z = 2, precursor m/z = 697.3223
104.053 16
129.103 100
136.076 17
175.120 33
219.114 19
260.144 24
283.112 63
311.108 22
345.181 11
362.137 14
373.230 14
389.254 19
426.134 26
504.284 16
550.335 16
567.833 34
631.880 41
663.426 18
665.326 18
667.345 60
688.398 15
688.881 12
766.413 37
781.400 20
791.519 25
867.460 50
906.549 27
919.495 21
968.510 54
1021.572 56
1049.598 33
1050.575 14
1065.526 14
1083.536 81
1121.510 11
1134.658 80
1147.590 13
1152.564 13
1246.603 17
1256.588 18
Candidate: M[Oxidation]YDTTVYDTLR [almost certain]
PTMs: oxidation on M1; Elemental formula: C60H92N14O22S; Precursor mass error: +5.0 ppm; Backbone bonds with an ion: 9 of 10; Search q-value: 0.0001; Measured neutral mass: 1392.630 Da; Order not shown by the fragments: T9-L10
Explained peaks: y1 +R 175.120, y3 +TL 389.254, y4 +D 504.284, y5 +Y 667.345, y6 +V 766.413, y7 +T 867.460, y8 +T 968.510, y9 +D 1083.536, y10 +Y 1246.603, b2 +M[Oxidation]Y 311.108, b3 +D 426.134, y9-H2O 1065.526, b3-CH4SO 362.137, a2 283.112, precursor-CH4SO 2+ 665.326, imm. M 104.053, imm. Y 136.076
Another precursor seems to contribute: MKLDDKLYLVR, 2+, precursor 697.40. Ions: b2 260.144, b3 373.230, y4 550.335, y5 663.426, y6 791.519, y7 906.549, y8 1021.572, y9 1134.658

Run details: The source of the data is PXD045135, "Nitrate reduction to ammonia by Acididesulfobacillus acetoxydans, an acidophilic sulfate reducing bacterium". Sample organism: Acididesulfobacillus acetoxydans. Sample conditions: strain: DSM 29876; material: cells; medium: anoxic basal medium with glycerol and yeast extract; time: mid-exponential phase; treatment: nitrate as electron acceptor (20 mM nitrate). Proteolysis was carried out with trypsin. Fragmentation by HCD; spectra measured on Orbitrap Exploris 480.